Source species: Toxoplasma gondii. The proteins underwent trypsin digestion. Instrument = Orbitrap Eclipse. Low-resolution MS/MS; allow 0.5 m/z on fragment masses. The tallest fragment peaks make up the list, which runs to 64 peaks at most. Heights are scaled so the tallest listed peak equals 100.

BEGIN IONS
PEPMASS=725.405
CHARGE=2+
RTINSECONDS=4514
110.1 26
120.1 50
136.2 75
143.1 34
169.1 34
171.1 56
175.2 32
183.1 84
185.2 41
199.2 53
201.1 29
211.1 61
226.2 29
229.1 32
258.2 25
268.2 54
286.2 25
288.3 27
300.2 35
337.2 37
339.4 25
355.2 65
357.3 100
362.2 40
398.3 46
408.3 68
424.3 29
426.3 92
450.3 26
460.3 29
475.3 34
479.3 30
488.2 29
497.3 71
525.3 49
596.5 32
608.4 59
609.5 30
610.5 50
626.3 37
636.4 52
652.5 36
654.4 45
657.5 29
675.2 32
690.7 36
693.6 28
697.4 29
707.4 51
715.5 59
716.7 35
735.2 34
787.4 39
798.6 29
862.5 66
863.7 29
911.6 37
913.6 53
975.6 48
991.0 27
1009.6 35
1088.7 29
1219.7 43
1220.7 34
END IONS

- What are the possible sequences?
  TPYLLM[Oxidation]TGSLPLK
ID confidence: 0.99

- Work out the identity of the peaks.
  136.2 = Y immonium; 199.2 = b2; 339.4 = y3-H2O; 357.3 = y3; 362.2 = b3; 475.3 = b4; 479.3 = y9-H2O^2; 488.2 = y9^2; 675.2 = y12^2; 697.4 = y7-H2O; 715.5 = y7; 862.5 = y8; 863.7 = y8 isotope; 975.6 = y9; 1088.7 = y10

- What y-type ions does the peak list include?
  y3, y7, y8, y9, y10 and y12.

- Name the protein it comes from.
  protein disulfide-isomerase (TGME49_238040, S8GGD3), residues 437 to 449.

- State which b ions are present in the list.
  b2, b3 and b4.